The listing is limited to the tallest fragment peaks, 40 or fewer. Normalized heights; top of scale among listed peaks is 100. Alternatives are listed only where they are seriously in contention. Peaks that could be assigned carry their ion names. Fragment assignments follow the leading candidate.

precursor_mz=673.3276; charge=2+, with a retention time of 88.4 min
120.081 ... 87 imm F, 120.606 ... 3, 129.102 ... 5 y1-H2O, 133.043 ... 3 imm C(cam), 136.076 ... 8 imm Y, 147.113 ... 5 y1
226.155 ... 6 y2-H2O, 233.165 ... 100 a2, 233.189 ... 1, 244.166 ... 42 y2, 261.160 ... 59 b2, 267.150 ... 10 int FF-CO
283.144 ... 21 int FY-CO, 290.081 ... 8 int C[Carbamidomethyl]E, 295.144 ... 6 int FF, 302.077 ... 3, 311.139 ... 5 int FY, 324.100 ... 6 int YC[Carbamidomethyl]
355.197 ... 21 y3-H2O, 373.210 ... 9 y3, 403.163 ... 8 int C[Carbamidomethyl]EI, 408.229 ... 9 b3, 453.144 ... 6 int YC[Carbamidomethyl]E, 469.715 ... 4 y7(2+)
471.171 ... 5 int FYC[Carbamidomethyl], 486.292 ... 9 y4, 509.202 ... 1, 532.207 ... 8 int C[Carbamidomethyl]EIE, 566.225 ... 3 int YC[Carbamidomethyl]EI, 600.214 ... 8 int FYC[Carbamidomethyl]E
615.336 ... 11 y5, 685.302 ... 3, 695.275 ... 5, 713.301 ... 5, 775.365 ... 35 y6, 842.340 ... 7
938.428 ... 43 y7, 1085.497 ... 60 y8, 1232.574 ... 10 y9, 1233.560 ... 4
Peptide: LFFYC[Carbamidomethyl]EIEPK
Confidence: 0.99
Mods: carbamidomethylation on C5; Theoretical neutral mass: 1344.6424 Da; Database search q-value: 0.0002; Residues the ladder does not order: none

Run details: Sample species: Arabidopsis thaliana. Experimental condition: strain: Columbia-0; genotype: wild type. The peptides result from digestion with trypsin. MS instrument: Q Exactive HF | fragmentation: HCD.